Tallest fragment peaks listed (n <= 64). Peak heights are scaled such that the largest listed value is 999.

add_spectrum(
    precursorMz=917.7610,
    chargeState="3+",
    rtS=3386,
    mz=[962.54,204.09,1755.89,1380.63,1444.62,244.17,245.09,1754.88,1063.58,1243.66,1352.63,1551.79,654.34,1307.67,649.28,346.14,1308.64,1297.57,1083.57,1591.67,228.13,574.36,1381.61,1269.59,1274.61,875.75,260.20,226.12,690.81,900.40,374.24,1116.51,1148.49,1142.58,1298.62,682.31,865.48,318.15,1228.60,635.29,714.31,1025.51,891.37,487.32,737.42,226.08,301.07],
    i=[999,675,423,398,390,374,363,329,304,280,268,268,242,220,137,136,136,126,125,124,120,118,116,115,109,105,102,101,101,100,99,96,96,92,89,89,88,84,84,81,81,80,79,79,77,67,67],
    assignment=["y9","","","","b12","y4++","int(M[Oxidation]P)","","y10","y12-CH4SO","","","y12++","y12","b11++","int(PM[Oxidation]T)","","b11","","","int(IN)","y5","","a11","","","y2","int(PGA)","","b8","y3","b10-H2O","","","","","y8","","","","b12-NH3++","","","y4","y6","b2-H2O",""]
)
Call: ENKGDRAEFSYM[Oxidation]PM[Oxidation]TPGAYSINIK (fairly confident, 90%)
Theoretical neutral mass: 2750.2680 Da | Taxon: Dreissena polymorpha

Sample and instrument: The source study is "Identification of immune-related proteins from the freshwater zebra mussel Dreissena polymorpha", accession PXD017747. The sample comes from Dreissena polymorpha. The peptides result from digestion with trypsin. Instrument = Q Exactive HF.